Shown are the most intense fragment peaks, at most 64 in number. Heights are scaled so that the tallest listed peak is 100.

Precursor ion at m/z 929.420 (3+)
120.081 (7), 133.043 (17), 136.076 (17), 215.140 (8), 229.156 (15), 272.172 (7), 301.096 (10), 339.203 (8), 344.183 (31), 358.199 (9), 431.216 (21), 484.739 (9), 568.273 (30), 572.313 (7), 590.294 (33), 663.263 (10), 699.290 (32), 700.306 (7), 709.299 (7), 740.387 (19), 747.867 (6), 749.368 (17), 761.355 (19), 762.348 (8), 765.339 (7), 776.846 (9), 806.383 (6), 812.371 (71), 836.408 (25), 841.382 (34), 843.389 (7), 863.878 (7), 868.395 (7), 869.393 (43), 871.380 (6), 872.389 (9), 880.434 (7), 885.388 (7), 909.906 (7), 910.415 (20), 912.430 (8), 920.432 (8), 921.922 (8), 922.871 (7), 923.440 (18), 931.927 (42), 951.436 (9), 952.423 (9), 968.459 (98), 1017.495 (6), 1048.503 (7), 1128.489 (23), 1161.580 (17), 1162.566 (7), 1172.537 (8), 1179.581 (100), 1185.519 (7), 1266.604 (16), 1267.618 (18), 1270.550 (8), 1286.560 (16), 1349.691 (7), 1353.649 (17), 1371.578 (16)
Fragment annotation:
- y3, 344.183
- y4, 431.216
- y5, 568.273
- y7, 841.382
- y10, 1179.581
- y10^2, 590.294
- y11, 1266.604
- y12, 1353.649
- y16^2, 909.906
- b6, 699.290
- b7, 812.371
- b8, 869.393
- b9, 968.459
- b9^2, 484.739
- b10, 1128.489
- b11, 1185.519
- b12, 1286.560
- b23^2, 1270.550
- y8-17, 952.423
- y10-18, 1161.580
- y10-17, 1162.566
- b9-17, 951.436
- internal PLQ, 339.203
- imm. C(cam), 133.043
- y11+i, 1267.618
Putative peptide: HTTC(cam)QALGVC(cam)GTM(ox)SSPLQC(cam)IHSPDL
Probability: 99%
Competing matches: none close
Molecular formula: C113H184N34O40S4; Monoisotopic mass: 2785.2292 Da; Share of listed intensity explained: 62%; Bonds covered: 15 of 24; From protein: Pulmonary surfactant-associated protein B (SFTPB, P07988); Position in protein: 357-381; Taxon: Homo sapiens; Neutral mass: 2785.238 Da; Specificity: one end was not made by the enzyme; Order taken from the database: H1-A6, P16-Q18, C19-I20, D24-L25

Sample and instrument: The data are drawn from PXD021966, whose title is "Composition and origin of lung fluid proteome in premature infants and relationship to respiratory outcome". Organism of origin: Homo sapiens. Sample conditions: material: tracheal aspirate; clinical group: intubated premature infant with lung injury. Protease: trypsin. Instrument: Q Exactive; fragmentation: HCD.